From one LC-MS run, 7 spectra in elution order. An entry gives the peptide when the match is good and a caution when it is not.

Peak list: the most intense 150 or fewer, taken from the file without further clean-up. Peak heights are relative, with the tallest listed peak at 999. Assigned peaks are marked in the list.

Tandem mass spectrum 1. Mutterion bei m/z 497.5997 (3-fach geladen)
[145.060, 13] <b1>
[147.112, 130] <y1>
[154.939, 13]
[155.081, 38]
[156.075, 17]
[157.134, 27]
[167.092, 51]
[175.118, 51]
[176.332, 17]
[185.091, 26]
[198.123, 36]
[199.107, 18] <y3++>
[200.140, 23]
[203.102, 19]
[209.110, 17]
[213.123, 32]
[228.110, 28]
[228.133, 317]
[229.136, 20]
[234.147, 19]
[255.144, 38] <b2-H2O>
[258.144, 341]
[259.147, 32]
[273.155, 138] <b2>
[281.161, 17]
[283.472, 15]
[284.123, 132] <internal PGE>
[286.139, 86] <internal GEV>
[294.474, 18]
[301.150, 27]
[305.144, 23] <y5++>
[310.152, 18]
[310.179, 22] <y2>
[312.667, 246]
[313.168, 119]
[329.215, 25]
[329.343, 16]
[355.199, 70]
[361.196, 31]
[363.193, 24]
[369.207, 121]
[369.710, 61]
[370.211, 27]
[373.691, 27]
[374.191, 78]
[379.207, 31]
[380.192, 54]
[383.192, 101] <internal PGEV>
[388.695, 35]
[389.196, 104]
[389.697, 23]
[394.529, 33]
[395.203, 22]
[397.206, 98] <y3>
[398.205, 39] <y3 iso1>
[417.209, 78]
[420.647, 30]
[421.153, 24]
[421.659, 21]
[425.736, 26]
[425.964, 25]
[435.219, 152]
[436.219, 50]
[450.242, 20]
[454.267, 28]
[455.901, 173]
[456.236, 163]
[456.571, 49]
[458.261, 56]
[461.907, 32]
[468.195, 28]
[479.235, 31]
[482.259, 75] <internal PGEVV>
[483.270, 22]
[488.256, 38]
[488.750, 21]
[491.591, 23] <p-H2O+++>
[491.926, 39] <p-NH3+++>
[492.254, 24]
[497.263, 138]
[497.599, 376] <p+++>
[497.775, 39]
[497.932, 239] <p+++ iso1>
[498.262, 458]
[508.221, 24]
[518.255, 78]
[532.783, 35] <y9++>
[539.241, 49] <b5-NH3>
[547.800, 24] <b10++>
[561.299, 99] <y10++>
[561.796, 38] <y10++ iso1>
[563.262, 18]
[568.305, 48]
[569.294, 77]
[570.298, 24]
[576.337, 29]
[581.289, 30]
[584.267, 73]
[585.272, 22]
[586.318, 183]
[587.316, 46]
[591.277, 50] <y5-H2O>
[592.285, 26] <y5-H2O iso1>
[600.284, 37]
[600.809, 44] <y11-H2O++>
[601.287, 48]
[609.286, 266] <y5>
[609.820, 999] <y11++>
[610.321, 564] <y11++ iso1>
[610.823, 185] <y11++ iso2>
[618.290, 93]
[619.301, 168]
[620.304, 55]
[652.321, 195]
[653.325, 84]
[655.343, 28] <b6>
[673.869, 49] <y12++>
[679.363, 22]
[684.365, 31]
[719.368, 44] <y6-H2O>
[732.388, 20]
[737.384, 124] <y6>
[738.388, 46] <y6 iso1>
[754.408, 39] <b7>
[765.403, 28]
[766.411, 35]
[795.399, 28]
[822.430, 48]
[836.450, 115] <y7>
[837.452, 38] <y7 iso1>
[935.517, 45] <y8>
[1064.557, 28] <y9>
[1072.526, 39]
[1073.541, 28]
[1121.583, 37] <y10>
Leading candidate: [+57.0215]-SKPGEVVKPDSYK
Conf.: 0.85
Calculated mass: 1489.7777 Da
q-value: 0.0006
Protein's organism: Arabidopsis thaliana

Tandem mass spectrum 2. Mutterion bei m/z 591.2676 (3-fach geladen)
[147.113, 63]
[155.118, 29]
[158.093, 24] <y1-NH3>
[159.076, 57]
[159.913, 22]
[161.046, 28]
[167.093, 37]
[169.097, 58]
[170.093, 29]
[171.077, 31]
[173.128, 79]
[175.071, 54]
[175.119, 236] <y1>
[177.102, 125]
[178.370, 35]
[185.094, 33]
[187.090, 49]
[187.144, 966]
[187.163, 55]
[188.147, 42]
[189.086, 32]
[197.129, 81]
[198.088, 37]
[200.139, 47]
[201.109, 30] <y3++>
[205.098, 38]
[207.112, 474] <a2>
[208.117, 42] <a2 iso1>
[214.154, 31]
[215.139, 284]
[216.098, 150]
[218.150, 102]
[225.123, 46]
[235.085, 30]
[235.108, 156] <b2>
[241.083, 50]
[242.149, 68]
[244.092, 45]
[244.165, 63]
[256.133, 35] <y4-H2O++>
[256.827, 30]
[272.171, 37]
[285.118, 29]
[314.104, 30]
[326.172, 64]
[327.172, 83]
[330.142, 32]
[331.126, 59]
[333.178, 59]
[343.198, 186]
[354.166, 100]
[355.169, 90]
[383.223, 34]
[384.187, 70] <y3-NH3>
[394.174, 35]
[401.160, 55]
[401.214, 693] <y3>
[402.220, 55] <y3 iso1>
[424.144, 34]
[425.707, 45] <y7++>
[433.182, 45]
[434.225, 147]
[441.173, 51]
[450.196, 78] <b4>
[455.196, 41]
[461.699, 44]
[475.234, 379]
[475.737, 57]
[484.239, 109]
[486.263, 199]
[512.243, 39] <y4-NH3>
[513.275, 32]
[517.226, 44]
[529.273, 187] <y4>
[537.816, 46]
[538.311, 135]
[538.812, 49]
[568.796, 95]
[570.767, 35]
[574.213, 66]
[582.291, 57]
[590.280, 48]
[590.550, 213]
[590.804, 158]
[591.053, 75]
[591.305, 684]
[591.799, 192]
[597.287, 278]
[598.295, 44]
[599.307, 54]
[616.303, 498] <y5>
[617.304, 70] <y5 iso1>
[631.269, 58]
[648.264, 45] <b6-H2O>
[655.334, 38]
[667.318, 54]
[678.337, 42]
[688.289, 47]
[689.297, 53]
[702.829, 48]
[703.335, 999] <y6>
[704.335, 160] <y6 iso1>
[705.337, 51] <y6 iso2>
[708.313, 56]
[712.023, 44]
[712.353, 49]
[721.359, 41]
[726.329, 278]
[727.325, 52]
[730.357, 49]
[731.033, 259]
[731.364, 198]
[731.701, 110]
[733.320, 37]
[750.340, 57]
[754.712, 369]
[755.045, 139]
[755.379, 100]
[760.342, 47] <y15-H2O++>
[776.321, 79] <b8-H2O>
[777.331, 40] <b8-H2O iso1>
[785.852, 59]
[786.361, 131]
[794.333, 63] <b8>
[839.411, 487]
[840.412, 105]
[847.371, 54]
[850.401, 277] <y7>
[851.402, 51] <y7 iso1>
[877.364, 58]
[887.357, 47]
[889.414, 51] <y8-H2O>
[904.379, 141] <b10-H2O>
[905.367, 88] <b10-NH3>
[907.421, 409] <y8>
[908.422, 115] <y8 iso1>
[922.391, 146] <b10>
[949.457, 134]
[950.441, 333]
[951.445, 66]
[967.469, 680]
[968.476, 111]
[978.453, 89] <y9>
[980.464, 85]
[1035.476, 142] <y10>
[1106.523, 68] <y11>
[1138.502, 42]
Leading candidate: SFNTSEAGAGFSSQPER
Conf.: 0.99
Calculated mass: 1770.7809 Da
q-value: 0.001

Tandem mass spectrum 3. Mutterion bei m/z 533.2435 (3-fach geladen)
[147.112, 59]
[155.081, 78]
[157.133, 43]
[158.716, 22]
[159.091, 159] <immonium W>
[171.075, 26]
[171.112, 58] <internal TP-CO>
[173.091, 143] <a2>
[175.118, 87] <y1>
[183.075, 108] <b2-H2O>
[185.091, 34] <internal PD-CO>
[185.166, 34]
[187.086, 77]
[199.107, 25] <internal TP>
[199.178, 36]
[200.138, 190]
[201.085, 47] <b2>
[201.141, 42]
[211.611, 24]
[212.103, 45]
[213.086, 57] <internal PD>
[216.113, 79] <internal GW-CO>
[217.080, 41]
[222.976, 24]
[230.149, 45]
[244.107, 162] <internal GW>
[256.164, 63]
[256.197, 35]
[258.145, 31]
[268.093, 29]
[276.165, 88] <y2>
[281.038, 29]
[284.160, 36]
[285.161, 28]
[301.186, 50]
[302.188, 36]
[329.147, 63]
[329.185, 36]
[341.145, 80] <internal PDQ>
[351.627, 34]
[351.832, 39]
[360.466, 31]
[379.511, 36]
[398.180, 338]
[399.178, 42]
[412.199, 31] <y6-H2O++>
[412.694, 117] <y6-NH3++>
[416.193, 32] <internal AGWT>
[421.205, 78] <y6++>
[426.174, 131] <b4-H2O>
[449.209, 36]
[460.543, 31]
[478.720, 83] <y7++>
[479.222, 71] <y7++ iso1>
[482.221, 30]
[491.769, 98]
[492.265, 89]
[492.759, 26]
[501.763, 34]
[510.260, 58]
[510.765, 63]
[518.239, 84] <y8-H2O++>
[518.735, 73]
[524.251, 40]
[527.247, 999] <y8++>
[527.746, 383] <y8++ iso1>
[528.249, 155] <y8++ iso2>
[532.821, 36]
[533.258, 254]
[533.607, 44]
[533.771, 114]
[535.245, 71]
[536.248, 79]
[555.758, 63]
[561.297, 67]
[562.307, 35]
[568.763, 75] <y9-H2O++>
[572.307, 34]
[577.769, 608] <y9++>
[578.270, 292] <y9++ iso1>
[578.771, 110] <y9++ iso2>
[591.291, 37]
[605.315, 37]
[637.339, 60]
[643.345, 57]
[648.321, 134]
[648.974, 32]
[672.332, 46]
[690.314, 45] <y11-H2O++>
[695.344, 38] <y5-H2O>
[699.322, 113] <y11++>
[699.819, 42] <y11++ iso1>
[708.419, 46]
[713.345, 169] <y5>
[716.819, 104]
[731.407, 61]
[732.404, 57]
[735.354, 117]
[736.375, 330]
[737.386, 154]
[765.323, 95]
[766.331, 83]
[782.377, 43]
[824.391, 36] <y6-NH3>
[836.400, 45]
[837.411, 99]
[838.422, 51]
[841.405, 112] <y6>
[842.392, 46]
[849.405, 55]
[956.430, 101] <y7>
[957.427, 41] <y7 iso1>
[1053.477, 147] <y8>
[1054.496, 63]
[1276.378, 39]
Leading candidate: EAGWTPDQWGH[+57.0215]TR
Conf.: 0.70

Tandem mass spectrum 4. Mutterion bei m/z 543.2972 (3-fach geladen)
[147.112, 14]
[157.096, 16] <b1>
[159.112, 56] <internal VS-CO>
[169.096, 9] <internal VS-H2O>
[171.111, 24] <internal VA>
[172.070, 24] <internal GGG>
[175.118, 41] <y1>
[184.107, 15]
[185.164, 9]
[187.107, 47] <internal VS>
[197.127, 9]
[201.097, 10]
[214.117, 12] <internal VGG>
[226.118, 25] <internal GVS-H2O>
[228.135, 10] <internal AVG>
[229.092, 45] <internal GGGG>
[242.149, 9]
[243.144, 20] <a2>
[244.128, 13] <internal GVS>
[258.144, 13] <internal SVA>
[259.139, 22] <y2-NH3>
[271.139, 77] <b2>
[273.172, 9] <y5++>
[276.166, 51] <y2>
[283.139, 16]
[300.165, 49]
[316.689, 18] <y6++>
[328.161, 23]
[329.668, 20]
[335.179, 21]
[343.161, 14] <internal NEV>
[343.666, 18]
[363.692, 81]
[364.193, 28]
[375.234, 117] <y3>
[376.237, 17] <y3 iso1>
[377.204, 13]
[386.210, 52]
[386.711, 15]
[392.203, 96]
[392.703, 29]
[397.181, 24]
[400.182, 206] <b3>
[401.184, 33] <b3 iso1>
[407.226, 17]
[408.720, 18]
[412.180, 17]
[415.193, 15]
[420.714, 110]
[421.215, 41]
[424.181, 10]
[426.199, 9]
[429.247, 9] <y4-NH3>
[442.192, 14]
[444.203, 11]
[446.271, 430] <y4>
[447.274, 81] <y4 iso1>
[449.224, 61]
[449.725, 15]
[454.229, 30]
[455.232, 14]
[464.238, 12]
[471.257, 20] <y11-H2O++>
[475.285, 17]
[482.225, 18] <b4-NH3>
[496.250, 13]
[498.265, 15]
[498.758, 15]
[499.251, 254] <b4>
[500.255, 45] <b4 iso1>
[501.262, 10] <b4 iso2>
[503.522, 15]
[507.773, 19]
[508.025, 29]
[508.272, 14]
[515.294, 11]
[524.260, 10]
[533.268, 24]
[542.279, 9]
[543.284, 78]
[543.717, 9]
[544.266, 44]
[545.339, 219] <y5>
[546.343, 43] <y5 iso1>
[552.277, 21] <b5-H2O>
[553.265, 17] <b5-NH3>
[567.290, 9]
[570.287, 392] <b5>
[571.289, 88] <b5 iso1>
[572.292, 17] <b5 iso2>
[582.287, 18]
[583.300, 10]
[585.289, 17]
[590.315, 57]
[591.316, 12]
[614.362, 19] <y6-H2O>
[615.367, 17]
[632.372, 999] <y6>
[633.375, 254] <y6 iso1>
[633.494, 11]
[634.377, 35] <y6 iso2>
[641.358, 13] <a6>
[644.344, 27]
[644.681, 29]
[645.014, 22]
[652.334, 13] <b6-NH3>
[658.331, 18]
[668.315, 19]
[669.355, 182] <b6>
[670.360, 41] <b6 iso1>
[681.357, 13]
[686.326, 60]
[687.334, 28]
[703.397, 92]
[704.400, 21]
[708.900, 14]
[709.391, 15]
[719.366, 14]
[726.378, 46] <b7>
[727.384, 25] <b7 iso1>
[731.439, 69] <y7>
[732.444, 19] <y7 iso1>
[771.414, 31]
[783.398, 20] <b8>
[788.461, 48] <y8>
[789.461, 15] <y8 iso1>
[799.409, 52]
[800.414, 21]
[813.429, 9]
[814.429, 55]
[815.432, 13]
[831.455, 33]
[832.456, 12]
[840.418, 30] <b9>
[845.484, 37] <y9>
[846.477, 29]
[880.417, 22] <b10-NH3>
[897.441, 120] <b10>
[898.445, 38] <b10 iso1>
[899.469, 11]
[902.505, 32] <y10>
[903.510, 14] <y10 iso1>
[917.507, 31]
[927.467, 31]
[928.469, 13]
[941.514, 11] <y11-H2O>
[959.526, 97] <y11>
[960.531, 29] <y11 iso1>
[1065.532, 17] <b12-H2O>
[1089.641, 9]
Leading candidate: [+57.0215]-VNEVAVGGGGVSVAVTR
Conf.: 0.85
Calculated mass: 1626.8689 Da
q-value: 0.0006

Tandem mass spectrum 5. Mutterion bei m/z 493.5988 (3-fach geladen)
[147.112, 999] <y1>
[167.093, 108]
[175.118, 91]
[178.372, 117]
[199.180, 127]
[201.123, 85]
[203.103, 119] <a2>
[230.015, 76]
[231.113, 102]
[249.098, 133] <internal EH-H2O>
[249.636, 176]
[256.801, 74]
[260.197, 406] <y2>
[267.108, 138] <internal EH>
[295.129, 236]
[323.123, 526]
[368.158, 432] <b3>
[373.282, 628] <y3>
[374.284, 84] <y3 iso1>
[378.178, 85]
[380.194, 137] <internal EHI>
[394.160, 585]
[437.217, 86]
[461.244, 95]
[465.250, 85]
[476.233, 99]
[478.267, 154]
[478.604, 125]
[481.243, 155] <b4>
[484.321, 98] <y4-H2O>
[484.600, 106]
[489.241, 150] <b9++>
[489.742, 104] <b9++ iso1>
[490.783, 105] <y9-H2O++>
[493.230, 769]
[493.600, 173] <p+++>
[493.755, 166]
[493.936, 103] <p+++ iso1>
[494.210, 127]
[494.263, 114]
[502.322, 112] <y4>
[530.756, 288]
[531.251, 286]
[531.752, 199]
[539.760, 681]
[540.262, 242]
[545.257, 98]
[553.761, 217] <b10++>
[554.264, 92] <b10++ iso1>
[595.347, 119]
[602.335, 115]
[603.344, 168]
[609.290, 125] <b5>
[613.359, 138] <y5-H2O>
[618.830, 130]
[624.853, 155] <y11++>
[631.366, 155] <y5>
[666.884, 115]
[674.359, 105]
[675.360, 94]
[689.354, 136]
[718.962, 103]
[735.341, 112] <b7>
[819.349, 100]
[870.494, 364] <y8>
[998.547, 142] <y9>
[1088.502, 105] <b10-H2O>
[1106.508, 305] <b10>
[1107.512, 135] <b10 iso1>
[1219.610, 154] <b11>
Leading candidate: TEHIQS[-18.0106]GLEELIK
Conf.: 0.60
Alternatives: TEHIQSGLE[-18.0106]ELIK, probability 0.25
Same sequence; the site is what is uncertain.

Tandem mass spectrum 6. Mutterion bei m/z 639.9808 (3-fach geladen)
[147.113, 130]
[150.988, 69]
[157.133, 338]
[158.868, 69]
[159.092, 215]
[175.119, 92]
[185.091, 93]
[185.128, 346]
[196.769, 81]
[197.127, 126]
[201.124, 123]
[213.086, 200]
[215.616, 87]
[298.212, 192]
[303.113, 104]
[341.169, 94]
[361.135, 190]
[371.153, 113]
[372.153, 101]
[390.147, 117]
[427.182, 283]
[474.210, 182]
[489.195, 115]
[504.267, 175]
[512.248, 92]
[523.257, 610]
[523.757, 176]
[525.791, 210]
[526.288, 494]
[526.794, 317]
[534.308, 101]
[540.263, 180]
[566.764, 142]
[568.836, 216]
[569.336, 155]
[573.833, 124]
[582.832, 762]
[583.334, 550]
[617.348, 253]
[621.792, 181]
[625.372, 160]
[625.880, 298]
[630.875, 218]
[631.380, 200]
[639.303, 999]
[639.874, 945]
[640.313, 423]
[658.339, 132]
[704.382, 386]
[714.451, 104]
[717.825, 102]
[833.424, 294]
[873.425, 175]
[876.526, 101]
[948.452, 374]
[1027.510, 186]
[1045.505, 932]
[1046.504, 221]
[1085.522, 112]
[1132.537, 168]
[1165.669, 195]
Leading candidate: unassigned

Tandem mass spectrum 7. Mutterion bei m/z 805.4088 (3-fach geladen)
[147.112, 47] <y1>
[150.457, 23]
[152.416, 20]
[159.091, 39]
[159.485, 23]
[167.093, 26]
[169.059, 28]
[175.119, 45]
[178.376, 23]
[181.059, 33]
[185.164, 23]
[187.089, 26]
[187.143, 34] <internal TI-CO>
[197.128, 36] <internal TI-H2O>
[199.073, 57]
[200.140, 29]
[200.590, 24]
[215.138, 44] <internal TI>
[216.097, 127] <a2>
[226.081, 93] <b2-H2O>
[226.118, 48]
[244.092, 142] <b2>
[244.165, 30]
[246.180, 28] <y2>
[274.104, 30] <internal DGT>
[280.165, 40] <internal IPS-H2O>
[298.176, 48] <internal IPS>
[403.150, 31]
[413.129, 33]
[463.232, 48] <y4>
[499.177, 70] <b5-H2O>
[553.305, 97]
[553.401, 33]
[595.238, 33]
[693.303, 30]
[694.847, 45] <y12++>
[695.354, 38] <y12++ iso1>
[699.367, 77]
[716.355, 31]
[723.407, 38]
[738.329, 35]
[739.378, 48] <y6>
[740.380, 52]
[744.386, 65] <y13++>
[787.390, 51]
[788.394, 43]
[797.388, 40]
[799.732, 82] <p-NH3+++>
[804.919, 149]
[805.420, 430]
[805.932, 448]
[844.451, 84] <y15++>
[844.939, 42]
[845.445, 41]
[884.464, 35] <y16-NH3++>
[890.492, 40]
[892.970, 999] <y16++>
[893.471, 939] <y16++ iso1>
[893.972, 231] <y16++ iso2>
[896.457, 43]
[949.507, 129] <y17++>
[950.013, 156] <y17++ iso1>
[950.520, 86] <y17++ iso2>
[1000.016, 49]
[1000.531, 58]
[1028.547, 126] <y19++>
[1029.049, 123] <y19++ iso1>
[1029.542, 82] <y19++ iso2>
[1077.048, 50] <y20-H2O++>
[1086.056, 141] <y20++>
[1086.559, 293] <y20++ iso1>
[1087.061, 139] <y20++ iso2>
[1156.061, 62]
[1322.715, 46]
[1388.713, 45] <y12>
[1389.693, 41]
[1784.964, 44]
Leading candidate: NEDGTIPSIVADH[+57.0215]IGVYLGC[+57.0215]VK
Conf.: 0.65
Alternatives: NEDGTIPSIVAD[+57.0215]HIGVYLGC[+57.0215]VK, probability 0.10
Same sequence; the site is what is uncertain.

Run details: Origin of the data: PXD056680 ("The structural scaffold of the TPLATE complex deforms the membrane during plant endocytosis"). The sample analysed here came from Arabidopsis thaliana. Digestion of the proteins employed trypsin.